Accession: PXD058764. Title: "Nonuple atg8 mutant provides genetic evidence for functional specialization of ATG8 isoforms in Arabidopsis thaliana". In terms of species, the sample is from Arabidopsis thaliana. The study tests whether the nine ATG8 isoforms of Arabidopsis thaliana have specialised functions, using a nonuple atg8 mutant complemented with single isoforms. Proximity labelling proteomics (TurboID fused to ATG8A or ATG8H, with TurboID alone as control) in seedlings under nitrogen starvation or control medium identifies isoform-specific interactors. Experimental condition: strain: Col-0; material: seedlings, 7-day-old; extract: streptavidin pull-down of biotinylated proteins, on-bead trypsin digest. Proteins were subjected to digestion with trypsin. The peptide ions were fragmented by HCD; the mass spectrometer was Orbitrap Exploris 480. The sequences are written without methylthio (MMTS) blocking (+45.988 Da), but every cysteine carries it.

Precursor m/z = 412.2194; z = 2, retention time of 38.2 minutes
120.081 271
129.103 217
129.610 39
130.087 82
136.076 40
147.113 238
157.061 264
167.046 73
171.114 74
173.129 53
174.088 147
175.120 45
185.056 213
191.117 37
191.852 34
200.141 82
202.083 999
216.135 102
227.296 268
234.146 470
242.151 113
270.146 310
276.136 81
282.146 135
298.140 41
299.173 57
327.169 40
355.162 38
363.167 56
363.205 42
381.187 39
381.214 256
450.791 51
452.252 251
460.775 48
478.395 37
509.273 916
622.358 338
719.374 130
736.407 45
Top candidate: SNIGAFSK (low); alternatively SNLGAFSK (low)
Mass alone cannot separate the I and L versions.
Peaks accounted for under the best match:
* 202.083 = b2
* 509.273 = y5
* 234.146 = y2
* 622.358 = y6
* 120.081 = immonium F
* 381.214 = y3
* 452.252 = y4
* 147.113 = y1
* 129.103 = y1-H2O
* 185.056 = b2-NH3
* 174.088 = a2
* 719.374 = y7-NH3
* 242.151 = IGA internal
* 216.135 = y2-H2O
* 130.087 = y1-NH3
* 276.136 = GAF internal
* 171.114 = IG internal
* 363.167 = GAFS internal
* 736.407 = y7
* 363.205 = y3-H2O
* 298.140 = b3-NH3
* 355.162 = b4-NH3